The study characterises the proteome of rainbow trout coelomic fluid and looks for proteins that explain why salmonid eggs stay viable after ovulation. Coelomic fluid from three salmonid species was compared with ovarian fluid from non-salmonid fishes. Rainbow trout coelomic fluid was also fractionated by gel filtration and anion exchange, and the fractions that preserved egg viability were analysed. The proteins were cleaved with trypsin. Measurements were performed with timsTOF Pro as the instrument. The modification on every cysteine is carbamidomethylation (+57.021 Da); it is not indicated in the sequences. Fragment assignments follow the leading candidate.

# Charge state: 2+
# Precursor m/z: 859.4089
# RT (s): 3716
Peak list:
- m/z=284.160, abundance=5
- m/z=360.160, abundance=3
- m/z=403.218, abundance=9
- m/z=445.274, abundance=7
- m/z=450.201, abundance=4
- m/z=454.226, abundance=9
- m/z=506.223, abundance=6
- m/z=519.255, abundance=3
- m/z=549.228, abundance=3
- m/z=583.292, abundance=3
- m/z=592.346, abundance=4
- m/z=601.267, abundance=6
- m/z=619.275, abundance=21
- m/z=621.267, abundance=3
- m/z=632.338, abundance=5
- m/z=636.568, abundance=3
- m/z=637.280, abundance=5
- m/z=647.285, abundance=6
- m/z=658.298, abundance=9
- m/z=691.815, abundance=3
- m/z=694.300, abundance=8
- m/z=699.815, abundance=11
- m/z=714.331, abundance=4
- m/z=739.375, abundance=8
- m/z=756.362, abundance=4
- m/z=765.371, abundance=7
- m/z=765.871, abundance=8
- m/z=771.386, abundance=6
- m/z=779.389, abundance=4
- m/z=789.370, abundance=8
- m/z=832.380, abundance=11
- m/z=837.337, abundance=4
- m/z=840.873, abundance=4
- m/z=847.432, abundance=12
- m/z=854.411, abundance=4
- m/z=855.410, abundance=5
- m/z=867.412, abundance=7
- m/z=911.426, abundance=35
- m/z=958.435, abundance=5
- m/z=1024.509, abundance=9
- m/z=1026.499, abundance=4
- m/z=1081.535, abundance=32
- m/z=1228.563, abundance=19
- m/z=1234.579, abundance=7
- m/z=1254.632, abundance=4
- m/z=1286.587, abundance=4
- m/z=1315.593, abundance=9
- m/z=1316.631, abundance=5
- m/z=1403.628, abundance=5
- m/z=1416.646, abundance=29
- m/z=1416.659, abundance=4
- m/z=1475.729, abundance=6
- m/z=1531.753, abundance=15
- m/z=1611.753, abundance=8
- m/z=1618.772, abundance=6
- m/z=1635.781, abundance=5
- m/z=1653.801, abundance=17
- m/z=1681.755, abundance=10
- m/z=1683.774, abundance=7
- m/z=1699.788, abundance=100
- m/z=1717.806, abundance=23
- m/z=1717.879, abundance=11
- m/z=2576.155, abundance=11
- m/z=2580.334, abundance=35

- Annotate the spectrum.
  m/z 445.274: y4
m/z 592.346: y5 +F
m/z 739.375: y6 +M(ox)
m/z 854.411: y7 +D
m/z 911.426: y8 +G
m/z 1024.509: y9 +L
m/z 1081.535: y10 +G
m/z 1228.563: y11 +M(ox)
m/z 1315.593: y12 +S
m/z 658.298: y12++
m/z 1416.646: y13 +T
m/z 765.371: y14++ +L
m/z 403.218: b4
m/z 637.280: b6 +SM(ox)
m/z 694.300: b7 +G
m/z 847.432: y8-CH4SO
m/z 699.815: y13-H2O++
m/z 756.362: y14-H2O++
m/z 284.160: b3-H2O
m/z 619.275: b6-H2O
m/z 789.370: b8-H2O
m/z 1717.806: precursor
m/z 765.871: y14++ iso1

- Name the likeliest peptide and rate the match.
  * STLTSM(ox)GLGDM(ox)FNLAK [99%]

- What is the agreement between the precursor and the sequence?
  The computed m/z is 859.4104; the error is therefore -1.8 ppm.